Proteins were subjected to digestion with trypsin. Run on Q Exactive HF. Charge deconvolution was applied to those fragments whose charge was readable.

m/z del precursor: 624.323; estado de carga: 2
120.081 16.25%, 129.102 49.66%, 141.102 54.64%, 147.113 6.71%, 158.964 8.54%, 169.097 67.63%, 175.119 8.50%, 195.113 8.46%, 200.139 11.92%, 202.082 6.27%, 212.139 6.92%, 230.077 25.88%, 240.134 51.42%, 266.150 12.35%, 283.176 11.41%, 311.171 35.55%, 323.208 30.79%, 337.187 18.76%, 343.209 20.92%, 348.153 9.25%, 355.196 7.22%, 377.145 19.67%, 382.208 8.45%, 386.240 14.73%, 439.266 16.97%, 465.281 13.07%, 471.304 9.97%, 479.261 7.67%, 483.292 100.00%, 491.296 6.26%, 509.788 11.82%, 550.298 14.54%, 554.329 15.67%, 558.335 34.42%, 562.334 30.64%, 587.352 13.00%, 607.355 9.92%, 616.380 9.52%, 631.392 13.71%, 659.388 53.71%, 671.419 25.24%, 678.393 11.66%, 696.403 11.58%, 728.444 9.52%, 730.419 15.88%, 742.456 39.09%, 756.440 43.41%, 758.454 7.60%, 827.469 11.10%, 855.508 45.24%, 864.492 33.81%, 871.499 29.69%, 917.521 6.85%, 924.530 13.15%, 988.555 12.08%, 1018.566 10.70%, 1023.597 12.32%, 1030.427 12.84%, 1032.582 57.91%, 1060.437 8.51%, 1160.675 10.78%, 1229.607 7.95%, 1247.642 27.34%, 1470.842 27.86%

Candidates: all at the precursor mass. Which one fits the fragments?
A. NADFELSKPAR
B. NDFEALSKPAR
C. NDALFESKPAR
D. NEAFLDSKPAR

B
Count the b and y ions that match: 5 for A, 11 for B, 7 for C and 5 for D.

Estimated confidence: firm
Assigned peaks: 175.119 = y1, 343.209 = y3, 471.304 = y4, 558.335 = y5, 671.419 = y6, 742.456 = y7, 871.499 = y8, 1018.566 = y9, 509.788 = y9 2+, 230.077 = b2, 377.145 = b3, 202.082 = a2, 1247.642 = prec, 120.081 = Imm-F